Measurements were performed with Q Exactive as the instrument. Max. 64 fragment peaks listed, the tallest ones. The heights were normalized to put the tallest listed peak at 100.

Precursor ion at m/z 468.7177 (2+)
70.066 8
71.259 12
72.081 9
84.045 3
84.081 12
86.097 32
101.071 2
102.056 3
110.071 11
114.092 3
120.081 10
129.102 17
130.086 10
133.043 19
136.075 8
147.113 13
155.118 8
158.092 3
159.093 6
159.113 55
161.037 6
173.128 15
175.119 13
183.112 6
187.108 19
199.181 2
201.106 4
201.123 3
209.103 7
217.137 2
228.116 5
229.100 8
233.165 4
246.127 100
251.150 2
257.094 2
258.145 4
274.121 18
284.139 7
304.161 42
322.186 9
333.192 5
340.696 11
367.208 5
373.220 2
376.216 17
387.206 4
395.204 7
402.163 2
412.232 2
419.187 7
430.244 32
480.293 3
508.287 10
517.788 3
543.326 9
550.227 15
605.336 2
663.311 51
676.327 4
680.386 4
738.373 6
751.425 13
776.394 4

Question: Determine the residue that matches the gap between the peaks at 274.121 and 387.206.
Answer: With a residue mass of 113.084, leucine or isoleucine (L/I) matches the gap of 113.085.

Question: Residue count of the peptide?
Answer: Its length is 7 residues.

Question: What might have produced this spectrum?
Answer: C(cam)ILMDER
P(correct): 99%

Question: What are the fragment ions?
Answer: 246.127 [a2] | 663.311 [y5] | 304.161 [y2] | 86.097 [Imm-L/I] | 133.043 [a1] | 274.121 [b2] | 550.227 [y4] | 175.119 [y1] | 419.187 [y3] | 776.394 [y6] | 387.206 [b3] | 84.045 [Imm-E-H2O] | 158.092 [y1-NH3] | 102.056 [Imm-E] | 402.163 [y3-NH3]

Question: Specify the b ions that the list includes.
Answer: b2 and b3.

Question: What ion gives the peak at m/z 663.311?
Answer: The ion observed at m/z 663.311 is y5. It represents the last 5 residues (LMDER), charge 1+.

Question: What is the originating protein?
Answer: Ubiquitin carboxyl-terminal hydrolase 34 (USP34, Q70CQ2), residues 3219 to 3225.

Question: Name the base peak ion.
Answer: Ion a2 is the peak at m/z 246.127: the first 2 residues (CI), charge 1+, minus CO.